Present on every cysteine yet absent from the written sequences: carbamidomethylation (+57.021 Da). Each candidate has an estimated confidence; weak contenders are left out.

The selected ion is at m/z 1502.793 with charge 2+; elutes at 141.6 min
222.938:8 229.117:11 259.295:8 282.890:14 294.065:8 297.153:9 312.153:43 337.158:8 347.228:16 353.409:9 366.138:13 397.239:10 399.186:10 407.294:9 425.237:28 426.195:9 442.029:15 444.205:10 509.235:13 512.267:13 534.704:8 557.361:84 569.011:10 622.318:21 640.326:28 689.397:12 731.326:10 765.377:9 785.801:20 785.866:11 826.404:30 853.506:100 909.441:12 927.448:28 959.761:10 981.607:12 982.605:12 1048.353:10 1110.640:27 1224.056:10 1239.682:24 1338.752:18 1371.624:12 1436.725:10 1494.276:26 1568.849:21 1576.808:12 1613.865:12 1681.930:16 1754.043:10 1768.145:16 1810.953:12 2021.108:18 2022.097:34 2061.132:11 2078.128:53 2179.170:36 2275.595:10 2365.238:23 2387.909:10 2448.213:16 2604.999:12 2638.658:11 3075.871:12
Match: PVDLSQWTGPLELTEVEEKPAQPLTVK (confidence 99%)
PTMs: none
Formula: C136H218N32O44
Monoisotopic mass: 3003.5805 Da
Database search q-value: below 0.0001
From protein: Phosphatidylethanolamine binding protein 1 (pebp1, A0A671XG20)
Position in protein: 2-28
Taxon: Sparus aurata
Stretches of unproven order: P1-D3, P10-L11, T14-E15, P20-Q22, P23-L24, T25-K27
Assigned peaks:
229.117,int. DL
297.153,int. PAQ
312.153,b3
347.228,y3
397.239,a4
425.237,b4
444.205,int. DLSQ
512.267,b5
557.361,y5
622.318,b6-H2O
640.326,b6
826.404,b7
853.506,y8
909.441,b8-H2O
927.448,b8
981.607,y9
982.605,y9 isotope
1110.640,y10
1239.682,y11
1338.752,y12
1436.725,b13
1494.276,p-NH3^2+
1568.849,y14
1681.930,y15
1810.953,y16
2021.108,y18
2022.097,y18 isotope
2078.128,y19
2179.170,y20
2365.238,y21
2448.213,b22

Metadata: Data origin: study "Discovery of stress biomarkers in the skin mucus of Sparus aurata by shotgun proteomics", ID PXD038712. Sample organism: Sparus aurata. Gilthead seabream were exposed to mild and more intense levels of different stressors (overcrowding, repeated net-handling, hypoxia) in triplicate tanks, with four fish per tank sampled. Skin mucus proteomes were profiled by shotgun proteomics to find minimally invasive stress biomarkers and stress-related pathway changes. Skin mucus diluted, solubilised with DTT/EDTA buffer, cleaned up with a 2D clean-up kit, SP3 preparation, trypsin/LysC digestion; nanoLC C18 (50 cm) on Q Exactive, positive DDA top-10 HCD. The sample: material: skin mucus; treatment: hypoxia. Digestion enzyme: trypsin. Measurements were performed with Q Exactive as the instrument.